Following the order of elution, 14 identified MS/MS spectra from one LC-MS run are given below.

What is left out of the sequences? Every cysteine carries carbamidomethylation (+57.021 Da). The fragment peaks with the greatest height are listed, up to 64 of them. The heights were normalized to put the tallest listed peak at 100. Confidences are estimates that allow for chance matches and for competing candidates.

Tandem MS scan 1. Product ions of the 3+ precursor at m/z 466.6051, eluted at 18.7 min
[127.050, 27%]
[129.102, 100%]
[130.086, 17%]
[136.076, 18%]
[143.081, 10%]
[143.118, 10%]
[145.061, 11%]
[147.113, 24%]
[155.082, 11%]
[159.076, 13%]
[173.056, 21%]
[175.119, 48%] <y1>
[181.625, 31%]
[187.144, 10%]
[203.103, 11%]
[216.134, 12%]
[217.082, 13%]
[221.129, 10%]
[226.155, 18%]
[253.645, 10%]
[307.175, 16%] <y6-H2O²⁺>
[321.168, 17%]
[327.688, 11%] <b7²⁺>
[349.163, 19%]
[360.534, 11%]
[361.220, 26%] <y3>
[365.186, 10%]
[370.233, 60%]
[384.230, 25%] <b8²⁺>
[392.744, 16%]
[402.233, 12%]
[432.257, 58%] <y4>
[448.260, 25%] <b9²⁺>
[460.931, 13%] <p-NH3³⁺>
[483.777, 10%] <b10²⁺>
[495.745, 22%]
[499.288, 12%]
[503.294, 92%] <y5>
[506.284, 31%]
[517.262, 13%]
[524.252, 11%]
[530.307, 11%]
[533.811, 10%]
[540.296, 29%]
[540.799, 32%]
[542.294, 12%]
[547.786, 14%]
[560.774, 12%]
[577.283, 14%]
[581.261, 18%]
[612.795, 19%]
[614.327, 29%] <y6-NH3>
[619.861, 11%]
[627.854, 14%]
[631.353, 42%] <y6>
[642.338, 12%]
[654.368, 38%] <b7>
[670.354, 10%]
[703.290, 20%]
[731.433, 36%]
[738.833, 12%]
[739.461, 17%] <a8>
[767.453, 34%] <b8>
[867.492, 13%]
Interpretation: GKRPSAGLQAAVSR
Match probability: 90%
Error: +2.6 ppm; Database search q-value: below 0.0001; Precursor neutral mass: 1396.793 Da

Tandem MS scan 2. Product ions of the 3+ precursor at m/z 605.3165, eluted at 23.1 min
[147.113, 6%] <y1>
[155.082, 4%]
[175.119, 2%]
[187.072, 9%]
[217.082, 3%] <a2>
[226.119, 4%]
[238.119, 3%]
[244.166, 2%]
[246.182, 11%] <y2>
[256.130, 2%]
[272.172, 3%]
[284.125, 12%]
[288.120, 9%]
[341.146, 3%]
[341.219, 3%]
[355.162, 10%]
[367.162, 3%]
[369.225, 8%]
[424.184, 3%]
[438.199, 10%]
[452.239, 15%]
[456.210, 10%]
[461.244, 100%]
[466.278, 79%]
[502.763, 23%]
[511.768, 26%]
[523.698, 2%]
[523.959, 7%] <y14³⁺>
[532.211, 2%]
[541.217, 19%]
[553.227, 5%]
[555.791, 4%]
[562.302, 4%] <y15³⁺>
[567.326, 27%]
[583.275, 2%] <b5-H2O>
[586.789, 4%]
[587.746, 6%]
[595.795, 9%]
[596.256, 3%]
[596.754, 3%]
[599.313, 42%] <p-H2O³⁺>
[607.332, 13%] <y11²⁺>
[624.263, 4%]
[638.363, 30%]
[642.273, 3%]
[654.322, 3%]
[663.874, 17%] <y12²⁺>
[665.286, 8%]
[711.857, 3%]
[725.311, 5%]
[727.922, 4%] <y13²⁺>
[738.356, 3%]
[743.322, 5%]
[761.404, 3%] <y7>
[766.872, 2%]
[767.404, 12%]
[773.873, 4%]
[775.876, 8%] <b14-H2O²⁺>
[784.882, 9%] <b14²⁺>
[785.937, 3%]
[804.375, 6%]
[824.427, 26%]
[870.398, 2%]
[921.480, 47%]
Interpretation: EDDKIARPQPSTTEVK
Match probability: 90%
Error: +3.3 ppm; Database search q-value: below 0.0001; Precursor neutral mass: 1812.928 Da

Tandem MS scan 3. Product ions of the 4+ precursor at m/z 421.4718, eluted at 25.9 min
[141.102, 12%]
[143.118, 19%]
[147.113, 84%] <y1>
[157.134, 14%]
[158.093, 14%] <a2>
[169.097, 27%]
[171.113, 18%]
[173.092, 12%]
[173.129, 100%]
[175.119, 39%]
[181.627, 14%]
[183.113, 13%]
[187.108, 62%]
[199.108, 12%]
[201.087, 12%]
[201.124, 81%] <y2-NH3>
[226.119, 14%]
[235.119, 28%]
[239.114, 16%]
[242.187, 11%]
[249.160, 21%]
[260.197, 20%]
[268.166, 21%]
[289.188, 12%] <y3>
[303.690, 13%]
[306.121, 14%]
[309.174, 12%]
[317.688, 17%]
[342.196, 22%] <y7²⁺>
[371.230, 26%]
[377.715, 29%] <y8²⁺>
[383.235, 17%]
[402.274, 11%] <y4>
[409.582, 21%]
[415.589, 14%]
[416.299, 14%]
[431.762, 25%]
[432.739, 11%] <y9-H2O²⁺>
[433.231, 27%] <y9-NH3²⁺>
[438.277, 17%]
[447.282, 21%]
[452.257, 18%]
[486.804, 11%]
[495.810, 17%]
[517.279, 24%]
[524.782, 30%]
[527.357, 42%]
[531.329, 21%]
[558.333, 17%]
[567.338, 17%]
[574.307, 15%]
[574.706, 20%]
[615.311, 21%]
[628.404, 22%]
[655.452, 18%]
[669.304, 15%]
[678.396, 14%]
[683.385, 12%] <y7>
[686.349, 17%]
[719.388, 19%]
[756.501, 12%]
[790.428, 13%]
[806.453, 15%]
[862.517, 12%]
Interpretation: NAIHTYTQAGSHLAAK
Match probability: 90%
Error: +2.7 ppm; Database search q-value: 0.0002; Protein's organism: Cricetulus griseus; Precursor neutral mass: 1681.858 Da

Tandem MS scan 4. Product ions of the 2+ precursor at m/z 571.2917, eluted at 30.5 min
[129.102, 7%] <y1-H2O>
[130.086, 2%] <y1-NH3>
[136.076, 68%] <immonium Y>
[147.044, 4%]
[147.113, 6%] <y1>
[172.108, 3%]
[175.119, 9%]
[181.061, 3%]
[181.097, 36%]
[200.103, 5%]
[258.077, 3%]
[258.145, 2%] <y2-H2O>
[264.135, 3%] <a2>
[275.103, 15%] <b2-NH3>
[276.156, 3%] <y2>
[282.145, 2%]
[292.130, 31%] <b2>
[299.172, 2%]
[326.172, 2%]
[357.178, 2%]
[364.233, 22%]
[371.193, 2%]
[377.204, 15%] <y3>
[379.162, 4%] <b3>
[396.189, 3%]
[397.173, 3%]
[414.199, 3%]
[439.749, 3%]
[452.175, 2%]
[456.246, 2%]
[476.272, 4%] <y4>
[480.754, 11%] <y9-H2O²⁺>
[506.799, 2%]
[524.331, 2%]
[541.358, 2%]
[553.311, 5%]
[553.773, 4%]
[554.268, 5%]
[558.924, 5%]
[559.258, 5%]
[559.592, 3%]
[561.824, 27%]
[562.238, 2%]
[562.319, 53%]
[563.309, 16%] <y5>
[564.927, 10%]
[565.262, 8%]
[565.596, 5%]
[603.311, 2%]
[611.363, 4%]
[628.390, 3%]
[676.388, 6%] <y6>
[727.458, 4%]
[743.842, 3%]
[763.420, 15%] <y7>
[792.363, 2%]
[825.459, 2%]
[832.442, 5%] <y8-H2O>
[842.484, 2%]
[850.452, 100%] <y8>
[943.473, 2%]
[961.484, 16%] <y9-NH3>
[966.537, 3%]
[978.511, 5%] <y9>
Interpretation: YQSSLSVTEK
Match probability: 99%
Error: +2.3 ppm; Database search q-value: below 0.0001; Protein's organism: Cricetulus griseus; Precursor neutral mass: 1140.569 Da

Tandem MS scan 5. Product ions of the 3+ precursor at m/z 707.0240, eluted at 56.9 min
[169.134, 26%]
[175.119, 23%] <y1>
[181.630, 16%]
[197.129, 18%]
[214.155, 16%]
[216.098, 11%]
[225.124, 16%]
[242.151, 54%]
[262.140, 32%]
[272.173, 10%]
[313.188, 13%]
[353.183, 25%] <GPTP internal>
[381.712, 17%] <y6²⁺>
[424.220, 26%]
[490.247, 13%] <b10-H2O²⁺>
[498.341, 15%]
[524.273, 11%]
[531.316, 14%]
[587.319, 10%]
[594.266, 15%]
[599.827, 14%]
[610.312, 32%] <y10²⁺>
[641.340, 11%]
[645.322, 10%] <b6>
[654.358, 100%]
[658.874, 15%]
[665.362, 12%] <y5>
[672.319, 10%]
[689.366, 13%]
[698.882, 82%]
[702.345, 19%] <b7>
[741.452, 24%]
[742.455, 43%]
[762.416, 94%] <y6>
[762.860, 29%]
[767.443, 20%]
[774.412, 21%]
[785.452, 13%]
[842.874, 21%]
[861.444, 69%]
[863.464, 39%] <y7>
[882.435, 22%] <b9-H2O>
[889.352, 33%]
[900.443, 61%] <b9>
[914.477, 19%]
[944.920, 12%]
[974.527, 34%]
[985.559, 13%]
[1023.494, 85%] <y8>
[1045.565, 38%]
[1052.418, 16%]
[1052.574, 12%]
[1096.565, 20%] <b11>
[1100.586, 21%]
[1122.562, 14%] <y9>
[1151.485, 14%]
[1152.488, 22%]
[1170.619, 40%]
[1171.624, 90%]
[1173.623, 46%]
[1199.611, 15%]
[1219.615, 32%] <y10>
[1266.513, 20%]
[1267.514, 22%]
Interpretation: KSVDSQGPTPVCTPTFLER
Match probability: 99%
Error: +4.1 ppm; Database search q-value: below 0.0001; Protein's organism: Cricetulus griseus; Precursor neutral mass: 2118.050 Da
Another precursor seems to contribute: QLQALSSELAQAR, 2+, precursor 707.89. Ions: 242.151 = b2, 774.412 = y7, 861.444 = y8, 974.527 = y9, 1045.565 = y10, 1173.623 = y11

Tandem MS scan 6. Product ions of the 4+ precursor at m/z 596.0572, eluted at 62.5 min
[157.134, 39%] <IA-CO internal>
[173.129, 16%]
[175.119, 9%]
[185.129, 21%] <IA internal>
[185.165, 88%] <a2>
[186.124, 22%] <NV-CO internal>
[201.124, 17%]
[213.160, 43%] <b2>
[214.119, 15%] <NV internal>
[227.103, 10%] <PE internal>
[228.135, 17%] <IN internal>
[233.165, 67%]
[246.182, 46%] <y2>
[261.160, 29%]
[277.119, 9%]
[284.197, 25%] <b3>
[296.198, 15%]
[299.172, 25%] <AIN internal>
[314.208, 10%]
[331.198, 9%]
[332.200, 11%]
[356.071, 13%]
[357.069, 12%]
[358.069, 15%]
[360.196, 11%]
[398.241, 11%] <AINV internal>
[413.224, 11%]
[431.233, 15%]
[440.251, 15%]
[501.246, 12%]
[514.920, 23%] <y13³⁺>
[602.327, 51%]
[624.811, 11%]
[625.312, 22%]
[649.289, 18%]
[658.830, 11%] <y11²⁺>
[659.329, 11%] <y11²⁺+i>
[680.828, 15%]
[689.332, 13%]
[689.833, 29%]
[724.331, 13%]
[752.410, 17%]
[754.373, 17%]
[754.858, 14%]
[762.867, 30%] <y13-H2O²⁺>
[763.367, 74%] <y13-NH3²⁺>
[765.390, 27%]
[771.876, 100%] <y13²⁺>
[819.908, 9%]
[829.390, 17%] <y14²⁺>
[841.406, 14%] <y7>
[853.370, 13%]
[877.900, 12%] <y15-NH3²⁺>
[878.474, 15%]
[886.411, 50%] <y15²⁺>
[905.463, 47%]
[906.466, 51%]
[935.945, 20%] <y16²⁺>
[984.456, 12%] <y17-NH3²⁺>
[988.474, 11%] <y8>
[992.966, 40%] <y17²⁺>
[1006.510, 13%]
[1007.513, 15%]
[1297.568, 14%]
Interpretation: VIAINVNDPEAEKFHDIDDVK
Match probability: 99%
Error: +3.6 ppm; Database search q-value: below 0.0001; Protein's organism: Cricetulus griseus; Precursor neutral mass: 2380.200 Da
Another precursor seems to contribute: LSILYPATTGR, 2+, precursor 596.34. Ions: 175.119 = y1, 201.124 = b2, 314.208 = b3, 602.327 = y6, 765.390 = y7, 878.474 = y8

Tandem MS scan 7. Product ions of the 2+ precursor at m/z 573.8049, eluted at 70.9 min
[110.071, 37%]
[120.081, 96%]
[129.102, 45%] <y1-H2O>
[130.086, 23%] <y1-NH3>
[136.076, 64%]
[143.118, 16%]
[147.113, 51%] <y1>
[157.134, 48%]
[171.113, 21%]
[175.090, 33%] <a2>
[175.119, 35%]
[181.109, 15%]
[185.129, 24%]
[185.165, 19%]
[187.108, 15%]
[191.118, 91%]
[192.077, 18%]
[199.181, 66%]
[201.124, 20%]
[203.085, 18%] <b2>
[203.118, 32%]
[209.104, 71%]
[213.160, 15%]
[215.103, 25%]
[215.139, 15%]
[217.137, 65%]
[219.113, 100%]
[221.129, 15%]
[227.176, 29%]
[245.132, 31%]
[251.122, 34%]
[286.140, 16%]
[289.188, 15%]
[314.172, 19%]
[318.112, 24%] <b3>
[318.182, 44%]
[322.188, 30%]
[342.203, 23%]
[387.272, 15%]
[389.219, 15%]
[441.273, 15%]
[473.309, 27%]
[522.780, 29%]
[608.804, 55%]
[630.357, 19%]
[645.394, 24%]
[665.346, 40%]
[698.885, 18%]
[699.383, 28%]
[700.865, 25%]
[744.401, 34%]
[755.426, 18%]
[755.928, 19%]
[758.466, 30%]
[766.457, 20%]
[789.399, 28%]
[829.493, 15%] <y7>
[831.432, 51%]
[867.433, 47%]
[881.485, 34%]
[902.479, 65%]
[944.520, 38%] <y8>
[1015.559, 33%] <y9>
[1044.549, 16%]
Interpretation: MADAWIQAIK
Match probability: 90%
Error: +4.3 ppm; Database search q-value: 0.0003; Protein's organism: Cricetulus griseus; Precursor neutral mass: 1145.595 Da

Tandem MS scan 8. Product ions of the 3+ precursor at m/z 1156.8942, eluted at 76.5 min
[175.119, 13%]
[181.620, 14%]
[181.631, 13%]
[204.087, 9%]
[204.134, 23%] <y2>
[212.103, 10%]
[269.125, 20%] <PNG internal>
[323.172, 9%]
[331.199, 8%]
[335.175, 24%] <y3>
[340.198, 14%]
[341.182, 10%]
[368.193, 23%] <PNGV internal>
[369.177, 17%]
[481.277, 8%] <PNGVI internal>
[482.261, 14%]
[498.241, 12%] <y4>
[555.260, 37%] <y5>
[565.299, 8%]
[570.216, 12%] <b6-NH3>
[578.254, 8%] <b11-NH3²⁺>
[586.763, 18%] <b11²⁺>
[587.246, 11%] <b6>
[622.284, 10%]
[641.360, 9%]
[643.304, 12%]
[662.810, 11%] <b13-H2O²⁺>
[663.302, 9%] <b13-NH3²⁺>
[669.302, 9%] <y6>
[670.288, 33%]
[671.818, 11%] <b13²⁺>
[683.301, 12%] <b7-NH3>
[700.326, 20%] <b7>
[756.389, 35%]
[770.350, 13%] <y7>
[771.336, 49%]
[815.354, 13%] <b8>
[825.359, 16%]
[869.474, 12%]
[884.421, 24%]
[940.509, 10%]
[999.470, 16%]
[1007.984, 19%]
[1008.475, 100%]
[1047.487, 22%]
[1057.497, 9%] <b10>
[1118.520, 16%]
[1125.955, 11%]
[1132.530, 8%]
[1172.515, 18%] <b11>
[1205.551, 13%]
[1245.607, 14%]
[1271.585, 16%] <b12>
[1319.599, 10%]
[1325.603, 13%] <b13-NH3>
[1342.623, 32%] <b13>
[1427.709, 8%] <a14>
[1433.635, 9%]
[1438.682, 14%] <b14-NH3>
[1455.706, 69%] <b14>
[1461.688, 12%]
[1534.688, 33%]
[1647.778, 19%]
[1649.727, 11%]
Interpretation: SGENQAIDKNDVAIPNGVITNNSAYITNGYMGK
Match probability: 90%
Error: -0.6 ppm; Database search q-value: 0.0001; Precursor neutral mass: 3467.661 Da

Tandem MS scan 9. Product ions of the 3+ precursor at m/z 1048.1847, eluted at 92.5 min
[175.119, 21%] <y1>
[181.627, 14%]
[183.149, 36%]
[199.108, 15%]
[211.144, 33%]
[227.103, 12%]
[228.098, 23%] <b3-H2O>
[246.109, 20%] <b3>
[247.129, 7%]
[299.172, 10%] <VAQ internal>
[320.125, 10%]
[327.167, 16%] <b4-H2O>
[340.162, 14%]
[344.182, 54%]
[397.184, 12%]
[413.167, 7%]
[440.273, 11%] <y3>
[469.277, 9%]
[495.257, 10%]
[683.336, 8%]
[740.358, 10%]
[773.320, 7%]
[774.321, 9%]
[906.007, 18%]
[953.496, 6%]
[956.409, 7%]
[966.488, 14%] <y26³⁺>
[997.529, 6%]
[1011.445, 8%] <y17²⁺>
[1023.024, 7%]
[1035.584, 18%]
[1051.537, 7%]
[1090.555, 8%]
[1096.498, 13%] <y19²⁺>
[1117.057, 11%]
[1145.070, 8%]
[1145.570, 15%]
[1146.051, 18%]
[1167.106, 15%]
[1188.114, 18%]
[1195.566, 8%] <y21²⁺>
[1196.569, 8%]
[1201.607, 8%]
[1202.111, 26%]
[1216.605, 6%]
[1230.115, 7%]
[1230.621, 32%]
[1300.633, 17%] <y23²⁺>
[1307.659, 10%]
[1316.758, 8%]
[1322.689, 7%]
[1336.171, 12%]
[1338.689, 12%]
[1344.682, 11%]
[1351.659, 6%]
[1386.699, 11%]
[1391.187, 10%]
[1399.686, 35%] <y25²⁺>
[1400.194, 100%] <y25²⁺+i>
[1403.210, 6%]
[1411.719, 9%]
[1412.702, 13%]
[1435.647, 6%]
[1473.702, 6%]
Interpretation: SGTVPTPLVVGLGAACEVAQQEMEYDHKR
Match probability: 90%
Error: +3.2 ppm; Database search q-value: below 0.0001; Precursor neutral mass: 3141.532 Da

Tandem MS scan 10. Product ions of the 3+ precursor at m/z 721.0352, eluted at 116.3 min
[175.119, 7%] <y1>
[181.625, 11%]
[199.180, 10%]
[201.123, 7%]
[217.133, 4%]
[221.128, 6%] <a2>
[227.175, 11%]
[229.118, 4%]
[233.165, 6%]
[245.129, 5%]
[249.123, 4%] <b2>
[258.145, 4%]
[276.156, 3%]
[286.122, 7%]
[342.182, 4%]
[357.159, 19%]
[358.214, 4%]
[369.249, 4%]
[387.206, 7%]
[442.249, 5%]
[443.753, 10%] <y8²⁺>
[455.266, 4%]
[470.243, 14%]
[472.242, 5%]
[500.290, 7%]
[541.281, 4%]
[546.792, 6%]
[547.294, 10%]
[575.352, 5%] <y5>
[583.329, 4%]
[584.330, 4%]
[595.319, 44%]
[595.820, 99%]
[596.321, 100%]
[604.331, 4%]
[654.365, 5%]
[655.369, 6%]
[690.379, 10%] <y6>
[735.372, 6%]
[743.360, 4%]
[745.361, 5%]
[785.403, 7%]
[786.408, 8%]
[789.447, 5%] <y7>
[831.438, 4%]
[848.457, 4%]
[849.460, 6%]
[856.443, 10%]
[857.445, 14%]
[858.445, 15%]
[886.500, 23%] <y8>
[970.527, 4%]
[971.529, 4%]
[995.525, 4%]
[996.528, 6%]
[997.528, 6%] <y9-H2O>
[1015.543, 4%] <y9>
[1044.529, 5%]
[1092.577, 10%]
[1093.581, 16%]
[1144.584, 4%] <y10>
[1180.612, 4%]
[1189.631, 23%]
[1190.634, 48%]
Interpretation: TFTPFYFLEEPVDTLSVR
Match probability: 90%
Error: +2.7 ppm; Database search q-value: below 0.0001; Precursor neutral mass: 2160.084 Da
Another precursor seems to contribute: ILMAAPGMAIPPFIMNTLEK, 3+, precursor 720.06. Ions: 227.175 = b2, 276.156 = y2, 358.214 = b3, 500.290 = b5, 604.331 = y5, 654.365 = b7, 735.372 = y6, 785.403 = b8, 848.457 = y7, 856.443 = b9, 995.525 = y8, 1092.577 = y9, 1189.631 = y10

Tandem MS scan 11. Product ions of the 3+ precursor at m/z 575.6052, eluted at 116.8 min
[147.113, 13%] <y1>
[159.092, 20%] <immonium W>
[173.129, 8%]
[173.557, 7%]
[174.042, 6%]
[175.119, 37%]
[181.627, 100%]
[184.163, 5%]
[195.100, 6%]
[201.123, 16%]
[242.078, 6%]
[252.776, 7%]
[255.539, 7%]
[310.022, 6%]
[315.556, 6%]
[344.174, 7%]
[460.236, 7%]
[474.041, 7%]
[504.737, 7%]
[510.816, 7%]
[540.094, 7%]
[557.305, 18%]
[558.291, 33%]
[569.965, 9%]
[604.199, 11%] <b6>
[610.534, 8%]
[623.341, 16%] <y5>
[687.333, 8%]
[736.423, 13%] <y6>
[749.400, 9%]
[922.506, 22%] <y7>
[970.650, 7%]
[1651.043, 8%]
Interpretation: DCGEAAAQWITDFLK
Match probability: 90%
Error: +3.6 ppm; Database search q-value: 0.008; Precursor neutral mass: 1723.794 Da

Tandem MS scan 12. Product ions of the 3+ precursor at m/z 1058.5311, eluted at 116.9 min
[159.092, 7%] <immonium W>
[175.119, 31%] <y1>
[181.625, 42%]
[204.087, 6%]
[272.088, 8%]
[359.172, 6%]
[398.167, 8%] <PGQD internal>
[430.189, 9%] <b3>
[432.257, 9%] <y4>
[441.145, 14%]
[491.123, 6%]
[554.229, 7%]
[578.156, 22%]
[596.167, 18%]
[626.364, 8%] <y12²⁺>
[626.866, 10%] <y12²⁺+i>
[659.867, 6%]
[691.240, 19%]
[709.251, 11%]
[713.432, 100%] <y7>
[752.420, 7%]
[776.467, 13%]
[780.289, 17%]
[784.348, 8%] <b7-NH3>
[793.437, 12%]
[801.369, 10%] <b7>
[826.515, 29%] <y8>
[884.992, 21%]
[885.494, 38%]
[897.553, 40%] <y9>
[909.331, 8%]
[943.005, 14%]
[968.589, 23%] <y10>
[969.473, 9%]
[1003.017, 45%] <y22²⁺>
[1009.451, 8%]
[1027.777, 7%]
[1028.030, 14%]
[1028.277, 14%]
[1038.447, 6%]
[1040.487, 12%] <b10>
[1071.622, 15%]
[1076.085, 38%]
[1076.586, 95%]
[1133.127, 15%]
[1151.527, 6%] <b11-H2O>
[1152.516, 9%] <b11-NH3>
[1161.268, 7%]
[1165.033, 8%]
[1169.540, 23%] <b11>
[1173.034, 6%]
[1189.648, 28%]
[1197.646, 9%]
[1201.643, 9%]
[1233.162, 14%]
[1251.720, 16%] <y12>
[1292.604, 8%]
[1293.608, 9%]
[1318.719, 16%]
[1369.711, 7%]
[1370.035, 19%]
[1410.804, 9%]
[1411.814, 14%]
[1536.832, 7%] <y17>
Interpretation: WGWLSGNPAAEPGQDAGGGGGPWAALPALSGLR
Match probability: 90%
Error: +7.4 ppm; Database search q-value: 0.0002; Protein's organism: Cricetulus griseus; Precursor neutral mass: 3172.571 Da

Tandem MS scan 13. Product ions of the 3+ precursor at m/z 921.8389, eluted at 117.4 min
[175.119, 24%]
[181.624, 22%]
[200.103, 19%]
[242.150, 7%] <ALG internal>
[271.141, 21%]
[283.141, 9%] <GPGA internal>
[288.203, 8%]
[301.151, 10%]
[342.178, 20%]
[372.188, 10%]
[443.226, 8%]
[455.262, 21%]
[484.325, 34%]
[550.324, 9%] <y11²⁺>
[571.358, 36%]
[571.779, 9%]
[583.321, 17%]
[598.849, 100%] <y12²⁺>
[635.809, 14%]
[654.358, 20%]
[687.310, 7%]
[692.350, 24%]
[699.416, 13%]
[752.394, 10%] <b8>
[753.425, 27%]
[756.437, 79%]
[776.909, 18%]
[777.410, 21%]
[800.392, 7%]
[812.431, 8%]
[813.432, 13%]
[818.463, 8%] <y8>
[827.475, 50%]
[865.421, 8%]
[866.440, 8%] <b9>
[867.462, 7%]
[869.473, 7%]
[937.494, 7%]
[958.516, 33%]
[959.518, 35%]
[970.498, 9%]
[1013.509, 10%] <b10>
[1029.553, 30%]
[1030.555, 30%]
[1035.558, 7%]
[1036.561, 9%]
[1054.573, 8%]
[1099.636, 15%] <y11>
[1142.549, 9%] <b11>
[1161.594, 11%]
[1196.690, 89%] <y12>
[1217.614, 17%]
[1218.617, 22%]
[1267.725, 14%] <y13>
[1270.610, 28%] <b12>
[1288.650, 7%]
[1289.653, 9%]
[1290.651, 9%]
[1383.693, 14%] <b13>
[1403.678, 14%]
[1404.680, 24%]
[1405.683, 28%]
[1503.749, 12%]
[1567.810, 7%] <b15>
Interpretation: IGPGAQDLNFEQLLAPPALGSDLVSLK
Match probability: 90%
Error: +3.4 ppm; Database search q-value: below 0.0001; Precursor neutral mass: 2762.495 Da
Another precursor seems to contribute: AQAALQAVNSVQSGNLALAASAAAVDAGMAMAGQSPVLR, 4+, precursor 920.98. Ions: 175.119 = y1, 200.103 = b2, 271.141 = b3, 288.203 = y2, 342.178 = b4, 455.262 = b5, 484.325 = y4, 571.358 = y5, 583.321 = b6, 654.358 = b7, 699.416 = y6, 753.425 = b8, 756.437 = y7, 827.475 = y8, 958.516 = y9, 1029.553 = y10, 1217.614 = y12, 1288.650 = y13, 1403.678 = y14

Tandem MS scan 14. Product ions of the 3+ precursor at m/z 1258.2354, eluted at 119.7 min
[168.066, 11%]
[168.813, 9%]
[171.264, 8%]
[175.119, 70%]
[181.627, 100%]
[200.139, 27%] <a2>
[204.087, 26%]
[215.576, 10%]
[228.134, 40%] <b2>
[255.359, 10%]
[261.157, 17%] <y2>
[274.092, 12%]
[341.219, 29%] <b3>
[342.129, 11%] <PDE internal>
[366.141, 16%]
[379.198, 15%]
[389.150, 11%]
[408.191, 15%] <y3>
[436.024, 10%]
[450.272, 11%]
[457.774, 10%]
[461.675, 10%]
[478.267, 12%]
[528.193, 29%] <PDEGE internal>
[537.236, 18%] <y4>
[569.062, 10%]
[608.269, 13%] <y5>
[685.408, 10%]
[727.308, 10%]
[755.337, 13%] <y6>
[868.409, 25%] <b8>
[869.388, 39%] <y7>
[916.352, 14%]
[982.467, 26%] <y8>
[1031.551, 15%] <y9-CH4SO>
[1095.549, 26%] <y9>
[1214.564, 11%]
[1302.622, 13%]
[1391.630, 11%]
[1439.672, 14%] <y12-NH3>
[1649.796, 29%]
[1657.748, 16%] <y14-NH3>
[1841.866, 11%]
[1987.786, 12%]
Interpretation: NILPDEGEPADEETTGDISDSMDFVLLNFAEM[+15.9949]NK
Match probability: 90%
Error: +5.0 ppm; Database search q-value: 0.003; Precursor neutral mass: 3771.684 Da

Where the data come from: Species: Cricetulus griseus. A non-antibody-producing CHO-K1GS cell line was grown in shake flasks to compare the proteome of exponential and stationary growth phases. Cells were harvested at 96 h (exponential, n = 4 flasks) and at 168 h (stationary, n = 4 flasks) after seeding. Recorded for this sample: strain: CHO-K1GS (non-antibody producing); material: cell pellet; medium: CD FortiCHO with 4 mM L-glutamine; treatment: cycloheximide before harvest; dose: 100 µg/ml for 5 min; time: 96 h (exponential phase). Protein digestion was performed with trypsin. MS/MS on Orbitrap Eclipse, fragmentation by HCD.